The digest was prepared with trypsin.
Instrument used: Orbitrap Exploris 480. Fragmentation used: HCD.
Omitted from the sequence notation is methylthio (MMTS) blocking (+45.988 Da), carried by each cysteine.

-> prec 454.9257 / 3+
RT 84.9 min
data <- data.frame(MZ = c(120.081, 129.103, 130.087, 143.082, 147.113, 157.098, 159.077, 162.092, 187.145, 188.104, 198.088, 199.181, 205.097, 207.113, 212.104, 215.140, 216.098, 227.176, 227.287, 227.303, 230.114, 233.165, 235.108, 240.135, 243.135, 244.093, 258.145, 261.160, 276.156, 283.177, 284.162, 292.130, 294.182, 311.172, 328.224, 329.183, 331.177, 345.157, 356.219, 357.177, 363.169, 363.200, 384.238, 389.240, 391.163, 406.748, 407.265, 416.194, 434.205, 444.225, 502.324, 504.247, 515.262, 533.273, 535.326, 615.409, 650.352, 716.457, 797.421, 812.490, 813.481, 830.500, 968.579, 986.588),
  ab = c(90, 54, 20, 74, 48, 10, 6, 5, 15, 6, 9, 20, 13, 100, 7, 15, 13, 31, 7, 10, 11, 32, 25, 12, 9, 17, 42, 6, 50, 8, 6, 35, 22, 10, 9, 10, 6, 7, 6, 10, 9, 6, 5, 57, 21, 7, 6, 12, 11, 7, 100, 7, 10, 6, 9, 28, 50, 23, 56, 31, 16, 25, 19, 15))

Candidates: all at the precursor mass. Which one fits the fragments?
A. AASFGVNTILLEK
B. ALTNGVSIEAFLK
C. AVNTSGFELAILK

Choice A, AASFGVNTILLEK. How many b and y ions does each candidate match? 12 for A, 2 for B and 2 for C.

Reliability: 99%
Marked peaks:
y1	147.113
y2	276.156
y3	389.240
y4	502.324
y5	615.409
y6	716.457
y7	830.500
y9	986.588
b2	143.082
b3	230.114
b5	434.205
b6	533.273
y1-H2O	129.103
y1-NH3	130.087
y2-H2O	258.145
y7-H2O	812.490
y7-NH3	813.481
y7-H2O++	406.748
y9-H2O	968.579
b3-H2O	212.104
b5-H2O	416.194
b6-H2O	515.262
internal-GV	157.098
internal-AS	159.077
internal-TI-CO	187.145
internal-NT-CO	188.104
internal-NT-H2O	198.088
internal-IL-CO	199.181
internal-FG	205.097
internal-SF-CO	207.113
internal-TI	215.140
internal-NT	216.098
internal-IL	227.176
internal-SF	235.108
internal-LE	243.135
internal-SFG	292.130
internal-NTI-H2O	311.172
internal-TIL	328.224
internal-NTI	329.183
internal-LLE	356.219
internal-ASFG	363.169
imm(F)	120.081